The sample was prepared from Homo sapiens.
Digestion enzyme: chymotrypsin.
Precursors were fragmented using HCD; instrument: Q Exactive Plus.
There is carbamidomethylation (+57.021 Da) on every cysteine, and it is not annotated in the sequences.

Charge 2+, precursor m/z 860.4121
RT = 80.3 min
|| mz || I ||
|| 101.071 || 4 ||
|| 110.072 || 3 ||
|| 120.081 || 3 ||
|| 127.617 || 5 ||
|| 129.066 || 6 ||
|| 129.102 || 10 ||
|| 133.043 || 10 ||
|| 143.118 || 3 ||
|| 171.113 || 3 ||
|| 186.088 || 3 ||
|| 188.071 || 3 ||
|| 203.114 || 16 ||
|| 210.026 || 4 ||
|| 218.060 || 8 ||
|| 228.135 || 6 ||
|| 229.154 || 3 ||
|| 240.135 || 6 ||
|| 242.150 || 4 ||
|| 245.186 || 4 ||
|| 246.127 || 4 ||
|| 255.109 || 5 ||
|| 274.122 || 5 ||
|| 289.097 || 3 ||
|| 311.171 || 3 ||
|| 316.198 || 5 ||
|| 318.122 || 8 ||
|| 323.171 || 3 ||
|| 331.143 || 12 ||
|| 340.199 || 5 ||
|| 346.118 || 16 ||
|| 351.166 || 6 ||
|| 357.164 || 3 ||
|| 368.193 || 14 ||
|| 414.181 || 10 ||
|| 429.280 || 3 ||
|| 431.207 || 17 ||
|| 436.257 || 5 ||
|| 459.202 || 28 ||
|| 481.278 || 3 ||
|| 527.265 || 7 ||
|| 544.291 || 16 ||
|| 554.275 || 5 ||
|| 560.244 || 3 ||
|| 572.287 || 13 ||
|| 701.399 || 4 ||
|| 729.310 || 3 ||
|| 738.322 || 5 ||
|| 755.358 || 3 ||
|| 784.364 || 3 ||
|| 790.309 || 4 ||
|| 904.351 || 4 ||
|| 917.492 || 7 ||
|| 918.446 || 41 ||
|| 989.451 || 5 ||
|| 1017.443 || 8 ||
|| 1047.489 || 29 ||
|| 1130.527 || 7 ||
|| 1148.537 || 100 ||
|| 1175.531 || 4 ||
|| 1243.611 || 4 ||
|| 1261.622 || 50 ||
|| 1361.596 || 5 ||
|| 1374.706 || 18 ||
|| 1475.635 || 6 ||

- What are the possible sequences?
  GAGCLITEGCRGEGGIL, firm, 99%

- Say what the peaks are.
    101.071 a2
  129.066 b2
  133.043 imm(C(cam))
  143.118 internal-GI-CO
  171.113 internal-GI
  186.088 b3
  218.060 internal-GC
  228.135 internal-GGI
  245.186 y2
  246.127 internal-CL-CO
  274.122 internal-CL
  289.097 internal-AGC
  318.122 a4
  331.143 internal-GCL
  346.118 b4
  431.207 a5
  459.202 b5
  544.291 a6
  554.275 b6-H2O
  572.287 b6
  701.399 y7
  729.310 b15-H2O++
  738.322 b15++
  784.364 b8-H2O
  918.446 y9
  1047.489 y10
  1130.527 y11-H2O
  1148.537 y11
  1175.531 b11
  1243.611 y12-H2O
  1261.622 y12
  1361.596 b13
  1374.706 y13
  1475.635 b15

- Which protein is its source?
  Succinate dehydrogenase [ubiquinone] flavoprotein subunit, mitochondrial (SDHA, P31040), residues 302 to 318.

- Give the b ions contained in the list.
  b2, b3, b4, b5, b6, b11, b13 and b15.

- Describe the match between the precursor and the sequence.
  The expected m/z is 860.4113, making the error +1.0 ppm.

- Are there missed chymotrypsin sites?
  Yes; the enzyme missed 1, after L5.